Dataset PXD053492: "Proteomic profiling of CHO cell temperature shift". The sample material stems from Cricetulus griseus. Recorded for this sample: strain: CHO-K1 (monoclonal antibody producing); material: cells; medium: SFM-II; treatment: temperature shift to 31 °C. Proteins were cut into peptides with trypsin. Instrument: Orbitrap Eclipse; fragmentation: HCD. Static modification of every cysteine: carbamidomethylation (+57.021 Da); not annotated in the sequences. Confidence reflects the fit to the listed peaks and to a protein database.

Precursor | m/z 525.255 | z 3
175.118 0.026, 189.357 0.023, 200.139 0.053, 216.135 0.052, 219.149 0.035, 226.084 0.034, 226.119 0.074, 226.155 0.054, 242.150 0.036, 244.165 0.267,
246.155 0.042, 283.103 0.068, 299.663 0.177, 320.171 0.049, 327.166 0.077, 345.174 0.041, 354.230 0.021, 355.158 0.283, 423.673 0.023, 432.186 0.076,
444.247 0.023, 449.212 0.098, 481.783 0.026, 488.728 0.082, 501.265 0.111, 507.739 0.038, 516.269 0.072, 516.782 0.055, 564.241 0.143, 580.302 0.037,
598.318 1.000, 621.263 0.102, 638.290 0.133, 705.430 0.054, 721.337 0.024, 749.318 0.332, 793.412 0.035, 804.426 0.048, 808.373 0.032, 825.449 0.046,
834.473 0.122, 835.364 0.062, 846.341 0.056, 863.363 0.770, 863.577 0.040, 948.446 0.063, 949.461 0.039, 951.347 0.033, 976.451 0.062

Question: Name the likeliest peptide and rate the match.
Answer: RYEDGQNLPGAEPK
Confidence: 0.99

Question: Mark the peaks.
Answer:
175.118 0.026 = none, 189.357 0.023 = none, 200.139 0.053 = none, 216.135 0.052 = none, 219.149 0.035 = none, 226.084 0.034 = none, 226.119 0.074 = internal PGA, 226.155 0.054 = y(2)-H2O, 242.150 0.036 = none, 244.165 0.267 = y(2),
246.155 0.042 = none, 283.103 0.068 = none, 299.663 0.177 = y(6)(2+), 320.171 0.049 = b(2), 327.166 0.077 = none, 345.174 0.041 = none, 354.230 0.021 = none, 355.158 0.283 = internal PGAE, 423.673 0.023 = b(7)-NH3(2+), 432.186 0.076 = b(7)(2+),
444.247 0.023 = y(4), 449.212 0.098 = b(3), 481.783 0.026 = none, 488.728 0.082 = b(8)(2+), 501.265 0.111 = y(5), 507.739 0.038 = none, 516.269 0.072 = none, 516.782 0.055 = none, 564.241 0.143 = b(4), 580.302 0.037 = y(6)-H2O,
598.318 1.000 = y(6), 621.263 0.102 = b(5), 638.290 0.133 = none, 705.430 0.054 = none, 721.337 0.024 = none, 749.318 0.332 = b(6), 793.412 0.035 = none, 804.426 0.048 = none, 808.373 0.032 = none, 825.449 0.046 = y(8),
834.473 0.122 = none, 835.364 0.062 = a(7), 846.341 0.056 = b(7)-NH3, 863.363 0.770 = b(7), 863.577 0.040 = none, 948.446 0.063 = none, 949.461 0.039 = none, 951.347 0.033 = none, 976.451 0.062 = b(8)

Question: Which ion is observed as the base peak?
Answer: That's y(6) at m/z 598.318, in other words the last 6 residues (PGAEPK), charge 1+.

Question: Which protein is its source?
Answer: Myb-binding protein 1A isoform X3 (Mybbp1a, A0A9J7GDD4), residues 942 to 955; the same sequence is also encoded elsewhere (other genes: 1).